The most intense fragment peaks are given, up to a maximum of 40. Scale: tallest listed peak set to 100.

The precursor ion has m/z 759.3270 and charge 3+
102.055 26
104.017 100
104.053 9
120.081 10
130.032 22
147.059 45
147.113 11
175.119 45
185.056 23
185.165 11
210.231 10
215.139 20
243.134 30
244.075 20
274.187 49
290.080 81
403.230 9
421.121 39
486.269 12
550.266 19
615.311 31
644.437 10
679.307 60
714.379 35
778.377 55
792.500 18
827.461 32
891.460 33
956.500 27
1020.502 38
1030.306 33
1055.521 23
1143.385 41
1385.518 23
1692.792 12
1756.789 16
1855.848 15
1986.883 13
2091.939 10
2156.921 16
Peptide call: C[Propionamide]DMVDDEELLELVEM[Oxidation]EVR with a sodium ion in place of a proton (+21.982 Da); the site is not settled
Est. probability: 0.40
Marked peaks: 102.055 [imm(E)]; 104.053 [imm(M)]; 147.059 [a1+]; 175.119 [y1+]; 215.139 [EL-CO internal]; 243.134 [EL internal]; 274.187 [y2+]; 290.080 [b2+]; 403.230 [y3+]; 421.121 [b3+]; 486.269 [y4-CH4SO+]; 550.266 [y4+]; 615.311 [y5-CH4SO+]; 679.307 [y5+]; 714.379 [y6-CH4SO+]; 778.377 [y6+]; 827.461 [y7-CH4SO+]; 891.460 [y7+]; 956.500 [y8-CH4SO+]; 1020.502 [y8+]; 1030.306 [b8+]; 1143.385 [b9+]; 1385.518 [b11+]; 1692.792 [y14-CH4SO+]; 1756.789 [y14+]; 1855.848 [y15+]; 1986.883 [y16+]

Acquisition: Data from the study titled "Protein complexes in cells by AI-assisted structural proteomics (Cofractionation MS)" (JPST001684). In terms of species, the sample is from Bacillus subtilis subsp. subtilis str. 168. The sample: strain: 168. Enzymatic digestion was performed using trypsin. The mass spectrometer used for acquisition was Q Exactive.